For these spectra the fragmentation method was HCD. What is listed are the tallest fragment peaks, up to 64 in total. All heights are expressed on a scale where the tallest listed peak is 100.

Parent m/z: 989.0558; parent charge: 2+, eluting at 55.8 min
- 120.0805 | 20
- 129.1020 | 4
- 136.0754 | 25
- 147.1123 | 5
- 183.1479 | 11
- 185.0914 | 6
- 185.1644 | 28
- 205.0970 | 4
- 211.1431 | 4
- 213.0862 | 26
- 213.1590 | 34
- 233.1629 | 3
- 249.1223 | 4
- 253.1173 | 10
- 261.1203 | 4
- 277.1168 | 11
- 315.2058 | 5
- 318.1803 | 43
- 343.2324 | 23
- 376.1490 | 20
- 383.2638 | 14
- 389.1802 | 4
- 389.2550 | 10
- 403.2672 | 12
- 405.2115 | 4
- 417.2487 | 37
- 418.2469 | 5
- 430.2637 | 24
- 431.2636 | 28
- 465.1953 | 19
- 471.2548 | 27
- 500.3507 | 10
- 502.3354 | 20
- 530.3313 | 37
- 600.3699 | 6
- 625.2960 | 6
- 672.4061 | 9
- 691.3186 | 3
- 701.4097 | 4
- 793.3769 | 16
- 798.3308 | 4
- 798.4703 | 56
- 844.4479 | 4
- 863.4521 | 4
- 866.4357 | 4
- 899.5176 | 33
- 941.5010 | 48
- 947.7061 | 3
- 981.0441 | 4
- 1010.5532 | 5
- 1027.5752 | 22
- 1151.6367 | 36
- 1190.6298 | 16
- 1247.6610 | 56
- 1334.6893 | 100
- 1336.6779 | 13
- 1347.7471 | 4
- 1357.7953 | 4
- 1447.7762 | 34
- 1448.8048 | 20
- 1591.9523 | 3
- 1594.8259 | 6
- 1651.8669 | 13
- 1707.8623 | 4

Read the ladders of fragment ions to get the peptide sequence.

Precursor m/z 989.0558, charge 2+, neutral mass 1976.097 Da.

y series, read from the C-terminus, starting from water plus a proton (19.018):
y1 147.1123: +128.0945 = K
y3 343.2324: +196.1201 = tentatively P + V, order unknown
y4 430.2637: +87.0313 = S
y6 600.3699: +170.1062 = tentatively A + V, or G + L/I, order unknown
y7 701.4097: +101.0398 = T
y8 798.4703: +97.0606 = P
y9 899.5176: +101.0473 = T
y10 1027.5752: +128.0576 = Q
y11 1190.6298: +163.0546 = Y
y12 1247.6610: +57.0312 = G
y13 1334.6893: +87.0283 = S
y14 1447.7762: +113.0869 = L/I
y16 1651.8669: +204.0907 = tentatively F + G, order unknown
From: last y ion; to: whole peptide (MH+); difference: 325.24 = a gap (residues unknown)

b series, read from the N-terminus, beginning at a proton (1.007):
b2 213.1590: +212.1517 = tentatively L/I + V, order unknown
b4 383.2638: +170.1048 = tentatively A + V, or G + L/I, order unknown
b5 530.3313: +147.0675 = F

b 213.1590 plus y 1651.8669 differs from the neutral mass plus two protons by 113.09 = L/I
b 383.2638 plus y 1651.8669 differs from the neutral mass plus two protons by 57.02 = G

These singly charged ions give only part of the sequence: <212.1517>LGFLSGYQTPT<170.1062>S<196.1201>K. Read L as L or I.

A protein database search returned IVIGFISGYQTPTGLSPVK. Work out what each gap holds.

212.1517 = IV (calculated 212.152)
170.1062 = GL (calculated 170.106)
196.1201 = PV (calculated 196.121)
Whole peptide: calculated 1976.098 Da, measured 1976.097.

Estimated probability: 0.99
Assignments: y_1 147.1123 | y_3 343.2324 | y_4 430.2637 | y_6 600.3699 | y_7 701.4097 | y_8 798.4703 | y_9 899.5176 | y_10 1027.5752 | y_11 1190.6298 | y_12 1247.6610 | y_13 1334.6893 | y_14 1447.7762 | y_16 1651.8669 | b_2 213.1590 | b_4 383.2638 | b_5 530.3313 | y_1-H2O 129.1020 | y_10-NH3 1010.5532 | a_2 185.1644 | a_5 502.3354 | internal SP 185.0914 | internal GF 205.0970 | internal IGF 318.1803 | internal GFIS 405.2115 | internal VIGF 417.2487 | internal IGFI 431.2636 | imm. F 120.0805 | imm. Y 136.0754